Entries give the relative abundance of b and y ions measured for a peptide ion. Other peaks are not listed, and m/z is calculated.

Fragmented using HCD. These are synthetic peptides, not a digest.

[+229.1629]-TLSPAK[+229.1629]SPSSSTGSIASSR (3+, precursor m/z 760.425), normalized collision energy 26
175.119 44 y1
262.151 9 y2
331.218 64 b1
349.183 9 y3
420.220 14 y4
444.302 54 b2
528.845 68 b6 2+
531.334 76 b3
533.304 7 y5
568.781 4 y12 2+
572.361 77 b7 2+
612.297 1 y13 2+
620.336 6 y6
628.387 1 b4
664.403 21 b9 2+
677.358 16 y7
699.424 17 b5
707.919 19 b10 2+
751.435 16 b11 2+
778.405 16 y8
790.926 22 y14 2+
801.959 9 b12 2+
826.444 8 y15 2+
830.470 19 b13 2+
865.437 31 y9
873.986 53 b14 2+
874.971 96 y16 2+
918.487 53 y17 2+
930.528 15 b15 2+
952.469 24 y10
966.046 22 b16 2+
975.029 38 y18 2+
1009.562 6 b17 2+
1053.078 29 b18 2+
1056.682 5 b6
1136.554 100 y12
1143.714 3 b7
1223.586 59 y13
1580.844 3 y14
1651.881 4 y15
1748.934 7 y16

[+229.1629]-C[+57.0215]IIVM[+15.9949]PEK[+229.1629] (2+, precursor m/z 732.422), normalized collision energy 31
376.276 36 y1
390.201 57 b1
503.285 59 b2
505.318 4 y2
602.371 100 y3
616.369 74 b3
715.437 72 b4
749.406 30 y4
848.475 27 y5
862.473 38 b5
961.559 19 y6
1074.643 14 y7
1088.568 9 b7

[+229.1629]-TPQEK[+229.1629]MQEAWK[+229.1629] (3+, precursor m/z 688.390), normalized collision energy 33
331.218 67 b1
376.276 21 y1
521.818 16 b5 2+
556.329 2 b3
562.355 20 y2
587.339 14 b6 2+
633.392 23 y3
651.368 18 b7 2+
685.372 8 b4
689.899 19 y7 2+
715.889 29 b8 2+
751.408 20 b9 2+
754.421 7 y8 2+
762.435 13 y4
818.450 3 y9 2+
844.448 9 b10 2+
866.976 100 y10 2+
890.493 7 y5
1021.534 5 y6
1042.630 1 b5

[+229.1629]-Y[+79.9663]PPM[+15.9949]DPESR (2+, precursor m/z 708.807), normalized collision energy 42
175.119 12 y1
262.151 37 y2
391.194 1 y3
472.711 1 y8 2+
473.200 47 b1
488.246 100 y4
570.253 5 b2
603.273 2 y5
929.368 2 b5
944.414 1 y8

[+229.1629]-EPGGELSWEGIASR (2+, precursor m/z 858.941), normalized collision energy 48
175.119 63 y1
262.151 15 y2
333.188 14 y3
359.213 100 b1
446.272 5 y4
456.266 6 b2
503.294 43 y5
513.287 13 b3
570.308 14 b4
632.336 5 y6
699.351 48 b5
812.435 10 b6
818.416 4 y7
899.467 11 b7
905.448 4 y8
1018.532 4 y9
1085.547 2 b8
1261.617 2 y12
1358.670 6 y13

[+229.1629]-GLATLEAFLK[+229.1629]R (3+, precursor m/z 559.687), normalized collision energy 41
175.119 74 y1
266.692 3 y2 2+
287.192 26 b1
323.234 6 y3 2+
396.768 8 y4 2+
400.276 27 b2
432.287 100 y5 2+
471.313 39 b3
496.808 5 y6 2+
532.377 6 y2
553.350 7 y7 2+
572.361 84 b4
603.874 10 y8 2+
639.393 21 y9 2+
645.461 6 y3
685.445 38 b5
695.935 9 y10 2+
751.971 27 b10 2+
792.529 8 y4
814.487 41 b6
863.566 12 y5
885.524 22 b7
992.609 11 y6
1032.593 9 b8
1105.693 6 y7
1145.677 4 b9
1206.741 6 y8
1277.778 3 y9

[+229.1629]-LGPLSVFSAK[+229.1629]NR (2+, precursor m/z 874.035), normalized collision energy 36
175.119 59 y1
289.162 4 y2
343.254 100 b1
400.276 64 b2
569.333 3 y8 2+
610.413 21 b4
674.401 14 y10 2+
697.445 21 b5
702.912 28 y11 2+
717.457 8 y4
729.958 7 b10 2+
786.979 14 b11 2+
804.489 18 y5
943.581 8 b7
951.557 25 y6
1050.626 20 y7
1101.651 6 b9
1137.658 25 y8
1250.742 11 y9
1347.795 43 y10
1404.816 88 y11
1572.951 25 b11

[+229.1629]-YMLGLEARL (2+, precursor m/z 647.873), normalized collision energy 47
132.102 4 y1
288.203 11 y2
359.240 53 y3
393.234 98 b1
488.283 8 y4
524.274 83 b2
601.367 3 y5
637.358 37 b3
658.388 16 y6
694.380 100 b4
771.472 6 y7
807.464 19 b5
902.513 6 y8
936.506 11 b6